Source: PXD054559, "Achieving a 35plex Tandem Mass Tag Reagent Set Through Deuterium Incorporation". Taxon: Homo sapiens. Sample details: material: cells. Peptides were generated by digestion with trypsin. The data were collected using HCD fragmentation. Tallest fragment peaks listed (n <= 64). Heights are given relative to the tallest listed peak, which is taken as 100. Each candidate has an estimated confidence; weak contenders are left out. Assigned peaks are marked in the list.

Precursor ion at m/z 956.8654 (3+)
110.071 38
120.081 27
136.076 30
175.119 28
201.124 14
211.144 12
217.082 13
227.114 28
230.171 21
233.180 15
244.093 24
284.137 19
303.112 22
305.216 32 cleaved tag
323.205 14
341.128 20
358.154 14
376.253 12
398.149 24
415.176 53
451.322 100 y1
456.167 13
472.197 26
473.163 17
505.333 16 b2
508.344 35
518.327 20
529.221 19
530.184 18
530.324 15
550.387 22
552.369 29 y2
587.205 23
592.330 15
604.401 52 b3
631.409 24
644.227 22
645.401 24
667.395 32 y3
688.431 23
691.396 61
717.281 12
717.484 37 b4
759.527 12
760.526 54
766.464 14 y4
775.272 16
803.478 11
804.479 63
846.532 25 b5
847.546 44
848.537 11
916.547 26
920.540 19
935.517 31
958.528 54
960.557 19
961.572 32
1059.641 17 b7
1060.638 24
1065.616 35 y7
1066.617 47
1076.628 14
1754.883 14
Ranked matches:
1) (tmtpro)-SLVLENVTDTAQDIPTTVDTK(tmtpro) | 99%
PTMs: a TMTpro tag on the N-terminus and a TMTpro tag on K21 | Precursor mass error: +4.1 ppm | Backbone bonds with an ion: 10 of 20 | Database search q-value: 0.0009 | Protein: Beta/gamma crystallin domain-containing protein 1 (CRYBG1, Q9Y4K1) | Position in protein: 825-845 | Taxon: Homo sapiens | Measured neutral mass: 2867.574 Da | Order not shown by the fragments: S1-L2, N6-V7, T8-I14, P15-T17